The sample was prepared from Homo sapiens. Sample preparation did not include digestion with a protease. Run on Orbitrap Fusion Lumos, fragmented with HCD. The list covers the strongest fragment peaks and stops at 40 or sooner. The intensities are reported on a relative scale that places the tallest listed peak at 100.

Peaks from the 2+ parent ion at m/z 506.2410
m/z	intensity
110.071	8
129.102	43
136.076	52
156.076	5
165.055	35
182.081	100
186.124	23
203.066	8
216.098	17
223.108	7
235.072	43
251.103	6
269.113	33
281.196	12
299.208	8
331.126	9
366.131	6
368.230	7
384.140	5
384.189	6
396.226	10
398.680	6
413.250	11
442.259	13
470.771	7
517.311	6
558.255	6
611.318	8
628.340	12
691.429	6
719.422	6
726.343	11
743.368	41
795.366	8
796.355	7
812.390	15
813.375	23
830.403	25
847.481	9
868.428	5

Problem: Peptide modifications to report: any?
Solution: The answer is no.

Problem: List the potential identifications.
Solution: GKLNSQDSY
Reliability: very strong, 99%

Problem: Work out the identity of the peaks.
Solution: y1 (182.081); y2 (269.113); y3 (384.140); b2 (186.124); b3 (299.208); b4 (413.250); b6 (628.340); b7 (743.368); b8 (830.403); y2-H2O (251.103); y3-H2O (366.131); b3-H2O (281.196); b4-NH3 (396.226); b6-NH3 (611.318); b7-NH3 (726.343); b8-H2O (812.390); b8-NH3 (813.375); int DS (203.066); int SQ (216.098); int SQD (331.126); immonium Y (136.076)

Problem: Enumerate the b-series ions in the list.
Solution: b2, b3, b4, b6, b7 and b8.